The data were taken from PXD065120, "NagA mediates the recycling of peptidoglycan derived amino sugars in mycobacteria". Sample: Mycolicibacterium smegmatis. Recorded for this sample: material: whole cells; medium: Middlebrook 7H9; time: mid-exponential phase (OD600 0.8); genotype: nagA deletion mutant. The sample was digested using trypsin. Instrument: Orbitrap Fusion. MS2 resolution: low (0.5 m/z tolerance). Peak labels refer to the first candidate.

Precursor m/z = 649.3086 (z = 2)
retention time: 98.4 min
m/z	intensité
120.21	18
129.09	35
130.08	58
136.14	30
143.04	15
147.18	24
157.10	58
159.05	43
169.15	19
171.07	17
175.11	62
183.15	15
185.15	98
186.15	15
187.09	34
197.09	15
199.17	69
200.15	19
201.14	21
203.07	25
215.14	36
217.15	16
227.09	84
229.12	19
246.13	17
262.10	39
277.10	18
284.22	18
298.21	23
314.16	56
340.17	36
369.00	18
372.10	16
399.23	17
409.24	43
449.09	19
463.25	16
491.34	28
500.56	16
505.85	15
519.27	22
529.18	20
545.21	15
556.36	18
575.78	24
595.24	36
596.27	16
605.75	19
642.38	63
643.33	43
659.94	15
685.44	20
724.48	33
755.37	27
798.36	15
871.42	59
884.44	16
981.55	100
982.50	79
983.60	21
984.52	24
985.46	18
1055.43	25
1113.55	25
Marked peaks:
147.18: y1 +K
262.10: y2 +D
409.24: y3 +F
595.24: y4 +W
724.48: y5 +E
871.42: y6 +F
984.52: y7 +I
1113.55: y8 +E
605.75: y9^2 +P
185.15: b2 +SP
314.16: b3 +E
129.09: y1-18
556.36: b5-18
685.44: b6-18
157.10: a2
399.23: a4
120.21: immonium F
159.05: immonium W
596.27: y4 M+1
985.46: y7 M+1
Proposed sequence: SPEIFEWFDK (0.99)
Modifications: none; Chemical formula: C63H84N12O18; Calculated mass: 1296.6027 Da; Cleavages seen: 9 of 9; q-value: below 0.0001; Source protein: FadD16 (MSMEI_3484, I7G345); Protein's organism: Mycolicibacterium smegmatis; Precursor neutral mass: 1296.603 Da; Residues the ladder does not order: none